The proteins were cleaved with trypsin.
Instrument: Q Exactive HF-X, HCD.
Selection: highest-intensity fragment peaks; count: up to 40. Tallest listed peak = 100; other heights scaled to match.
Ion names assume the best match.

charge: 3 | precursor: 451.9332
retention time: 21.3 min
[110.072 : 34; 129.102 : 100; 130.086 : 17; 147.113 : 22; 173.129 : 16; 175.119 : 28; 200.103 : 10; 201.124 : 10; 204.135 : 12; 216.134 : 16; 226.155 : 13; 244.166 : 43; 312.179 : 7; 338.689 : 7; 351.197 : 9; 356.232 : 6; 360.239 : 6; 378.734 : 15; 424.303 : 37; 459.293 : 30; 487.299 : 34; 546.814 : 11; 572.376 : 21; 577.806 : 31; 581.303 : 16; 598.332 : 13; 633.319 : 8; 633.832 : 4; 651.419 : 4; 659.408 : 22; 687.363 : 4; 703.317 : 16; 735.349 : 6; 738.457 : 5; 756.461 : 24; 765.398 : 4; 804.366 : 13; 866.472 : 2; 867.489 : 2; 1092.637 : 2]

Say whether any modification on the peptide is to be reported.
No, none.

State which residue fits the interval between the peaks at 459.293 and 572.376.
Between the peaks lies a gap of 113.083, matching leucine or isoleucine (L/I), for which the residue mass is 113.084.

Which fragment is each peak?
147.113 [y1] | 244.166 [y2] | 459.293 [y4] | 572.376 [y5] | 659.408 [y6] | 756.461 [y7] | 378.734 [y7(2+)] | 356.232 [b3] | 598.332 [b5] | 129.102 [y1-H2O] | 130.086 [y1-NH3] | 226.155 [y2-H2O] | 738.457 [y7-H2O] | 867.489 [y8-NH3] | 581.303 [b5-NH3] | 765.398 [b7-NH3] | 546.814 [b10-H2O(2+)]

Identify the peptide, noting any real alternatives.
1) KLNNQPSLSKPK	99%

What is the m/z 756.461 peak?
That's y7 at m/z 756.461, in other words the last 7 residues (PSLSKPK), charge 1+.